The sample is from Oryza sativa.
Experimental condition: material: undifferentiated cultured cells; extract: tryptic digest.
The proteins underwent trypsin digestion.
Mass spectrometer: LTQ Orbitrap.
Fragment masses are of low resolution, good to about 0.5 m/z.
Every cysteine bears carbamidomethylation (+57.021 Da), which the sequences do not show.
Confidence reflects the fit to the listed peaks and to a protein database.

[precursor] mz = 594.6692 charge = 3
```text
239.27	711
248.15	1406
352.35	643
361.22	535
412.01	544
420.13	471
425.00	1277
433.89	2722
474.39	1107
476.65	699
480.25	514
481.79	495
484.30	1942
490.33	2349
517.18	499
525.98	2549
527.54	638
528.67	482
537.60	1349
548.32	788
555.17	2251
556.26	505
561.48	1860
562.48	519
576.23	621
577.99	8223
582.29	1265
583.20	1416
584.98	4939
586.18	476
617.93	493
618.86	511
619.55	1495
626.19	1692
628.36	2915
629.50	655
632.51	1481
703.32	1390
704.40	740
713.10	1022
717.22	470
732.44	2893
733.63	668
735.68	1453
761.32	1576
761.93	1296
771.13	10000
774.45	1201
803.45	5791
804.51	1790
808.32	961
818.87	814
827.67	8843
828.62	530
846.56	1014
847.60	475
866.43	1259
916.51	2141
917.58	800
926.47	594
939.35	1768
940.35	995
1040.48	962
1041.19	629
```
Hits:
- KIASLDTHIALACAGLK 0.99
Mods: only the fixed ones | Formula: C78H136N22O23S | Precursor mass error: -0.7 ppm | Intensity explained: 56% | Stretches of unproven order: S4-D6, C13-K17
Peaks accounted for: b8++ at 433.89; b9++ at 490.33; b10++ at 525.98; y10++ at 527.54; y5 at 548.32; y11++ at 577.99; b11++ at 582.29; b12++ at 617.93; b6 at 628.36; b6 13C at 629.50; y7 at 732.44; y14++ at 735.68; b15++ or y15-H2O++ at 761.93; y15++ at 771.13; y8 at 803.45; y8 13C at 804.51; y16++ at 827.67; b8 at 866.43; y9 at 916.51; y9 13C at 917.58